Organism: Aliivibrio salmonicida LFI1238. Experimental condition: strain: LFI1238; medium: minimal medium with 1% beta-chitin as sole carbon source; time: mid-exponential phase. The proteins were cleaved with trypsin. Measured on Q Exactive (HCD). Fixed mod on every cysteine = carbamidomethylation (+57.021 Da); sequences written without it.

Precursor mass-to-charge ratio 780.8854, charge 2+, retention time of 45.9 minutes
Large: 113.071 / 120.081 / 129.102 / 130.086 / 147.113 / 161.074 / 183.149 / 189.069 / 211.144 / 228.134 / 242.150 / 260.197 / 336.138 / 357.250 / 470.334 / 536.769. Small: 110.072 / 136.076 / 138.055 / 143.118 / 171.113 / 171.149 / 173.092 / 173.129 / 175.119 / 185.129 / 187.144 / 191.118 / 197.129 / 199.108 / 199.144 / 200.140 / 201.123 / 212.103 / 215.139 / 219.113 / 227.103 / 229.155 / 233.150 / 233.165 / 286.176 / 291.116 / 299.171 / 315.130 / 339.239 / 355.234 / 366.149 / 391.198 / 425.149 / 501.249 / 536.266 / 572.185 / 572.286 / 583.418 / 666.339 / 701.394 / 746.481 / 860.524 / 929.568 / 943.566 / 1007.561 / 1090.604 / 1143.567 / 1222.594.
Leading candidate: GMFAM[Oxidation]M[Oxidation]NYLLPLK
Confidence: confident
PTMs: oxidation on M5 and oxidation on M6 | Theoretical neutral mass: 1559.7550 Da | Explained intensity: 67% | Precursor neutral mass: 1559.756 Da
Marked peaks:
m/z 120.081: F immonium
m/z 129.102: y1-H2O+
m/z 130.086: y1-NH3+
m/z 136.076: Y immonium
m/z 147.113: y1+
m/z 161.074: a2+
m/z 183.149: internal-LP-CO
m/z 189.069: b2+
m/z 191.118: internal-FA-CO
m/z 211.144: internal-LP
m/z 219.113: internal-FA
m/z 260.197: y2+
m/z 336.138: b3+
m/z 339.239: y3-H2O+
m/z 357.250: y3+
m/z 366.149: internal-FAM[Oxidation]
m/z 391.198: internal-NYL
m/z 425.149: internal-M[Oxidation]NY
m/z 470.334: y4+
m/z 572.185: internal-M[Oxidation]M[Oxidation]NY
m/z 583.418: y5+
m/z 746.481: y6+
m/z 860.524: y7+
m/z 943.566: y8-CH4SO+
m/z 1007.561: y8+
m/z 1090.604: y9-CH4SO+